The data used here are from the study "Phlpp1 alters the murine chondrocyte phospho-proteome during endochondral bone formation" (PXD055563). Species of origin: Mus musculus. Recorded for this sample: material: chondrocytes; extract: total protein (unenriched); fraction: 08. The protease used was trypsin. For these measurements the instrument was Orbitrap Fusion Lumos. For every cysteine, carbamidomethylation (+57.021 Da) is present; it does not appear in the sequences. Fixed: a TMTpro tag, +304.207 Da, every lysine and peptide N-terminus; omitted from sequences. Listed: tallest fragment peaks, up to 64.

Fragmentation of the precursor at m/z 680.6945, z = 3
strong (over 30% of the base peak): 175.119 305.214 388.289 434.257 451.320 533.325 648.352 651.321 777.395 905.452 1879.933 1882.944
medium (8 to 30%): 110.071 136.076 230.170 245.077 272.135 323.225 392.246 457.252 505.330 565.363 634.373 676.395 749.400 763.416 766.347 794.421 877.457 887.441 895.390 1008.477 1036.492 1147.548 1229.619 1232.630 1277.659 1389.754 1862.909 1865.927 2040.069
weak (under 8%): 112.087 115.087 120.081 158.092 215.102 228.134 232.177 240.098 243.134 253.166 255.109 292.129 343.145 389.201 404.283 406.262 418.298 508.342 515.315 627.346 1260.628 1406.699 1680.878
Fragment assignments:
175.119 → y(1)
651.321 → y(5)
766.347 → y(6)
895.390 → y(7)
1008.477 → y(8)
1277.659 → y(10)
1406.699 → y(11)
392.246 → b(1)
505.330 → b(2)
634.373 → b(3)
763.416 → b(4)
1389.754 → b(9)
1680.878 → b(11)
158.092 → y(1)-NH3
272.135 → y(2)-NH3
1147.548 → y(9)-NH3
1260.628 → y(10)-NH3
2040.069 → prec
112.087 → imm. R-NH3
136.076 → imm. Y
305.214 → intact tag
Match: SLEELRLEDYQANR (confidence 99%)
Modified residues: only the fixed ones
Molecular formula: C81[13C]7H143N23[15N]2O30
Theoretical neutral mass: 2039.0608 Da
Precursor error: +0.4 ppm
Protein match: Nuclear pore complex protein Nup98-Nup96 (Nup98, Q6PFD9)
Position in protein: 199-212
Protein's organism: Mus musculus
Neutral mass: 2039.062 Da
Residues the ladder does not order: L5-R6, Y10-Q11, A12-N13